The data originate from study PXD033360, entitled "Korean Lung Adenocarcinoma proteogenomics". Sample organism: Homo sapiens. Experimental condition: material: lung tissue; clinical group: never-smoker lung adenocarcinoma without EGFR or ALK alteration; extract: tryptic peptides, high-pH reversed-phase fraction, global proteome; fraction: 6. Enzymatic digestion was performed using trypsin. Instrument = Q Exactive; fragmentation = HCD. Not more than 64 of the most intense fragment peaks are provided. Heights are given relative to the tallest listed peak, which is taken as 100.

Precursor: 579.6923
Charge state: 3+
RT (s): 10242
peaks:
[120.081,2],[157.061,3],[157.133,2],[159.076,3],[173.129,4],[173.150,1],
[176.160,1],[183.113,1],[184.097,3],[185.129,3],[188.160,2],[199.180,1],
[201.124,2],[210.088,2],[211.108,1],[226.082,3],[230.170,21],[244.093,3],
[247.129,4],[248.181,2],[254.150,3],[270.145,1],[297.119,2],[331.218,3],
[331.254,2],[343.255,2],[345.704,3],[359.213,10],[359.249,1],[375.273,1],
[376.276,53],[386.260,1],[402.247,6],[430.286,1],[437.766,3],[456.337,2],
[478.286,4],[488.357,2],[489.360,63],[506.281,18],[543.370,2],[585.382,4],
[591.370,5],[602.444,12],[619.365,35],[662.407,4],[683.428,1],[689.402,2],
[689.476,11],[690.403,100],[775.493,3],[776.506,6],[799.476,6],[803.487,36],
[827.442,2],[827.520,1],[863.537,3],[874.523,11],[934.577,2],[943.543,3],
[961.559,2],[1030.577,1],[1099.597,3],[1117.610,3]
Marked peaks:
* 376.276 = y1
* 489.360 = y2
* 602.444 = y3
* 689.476 = y4
* 776.506 = y5
* 863.537 = y6
* 934.577 = y7
* 359.213 = b1
* 506.281 = b2
* 619.365 = b3
* 690.403 = b4
* 803.487 = b5
* 874.523 = b6
* 961.559 = b7
* 359.249 = y1-NH3
* 943.543 = b7-H2O
* 1030.577 = b8-H2O
* 1117.610 = b9-H2O
* 331.218 = a1
* 478.286 = a2
* 591.370 = a3
* 662.407 = a4
* 775.493 = a5
* 157.133 = internal LA-CO
* 159.076 = internal AS
* 173.129 = internal SL-CO
* 183.113 = internal SL-H2O
* 185.129 = internal LA
* 201.124 = internal SL
* 120.081 = imm(F)
* 230.170 = tag ion
Interpretation: [+229.1629]-EFLALASSSLLK[+229.1629] [0.99]
Modified residues: a TMT 6/10/11-plex tag on the N-terminus and a TMT 6/10/11-plex tag on K12; Chemical formula: C75[13C]8H139N15[15N]2O22; Mass error: +3.5 ppm; Share of listed intensity explained: 85%; Backbone bonds with an ion: 11 of 11; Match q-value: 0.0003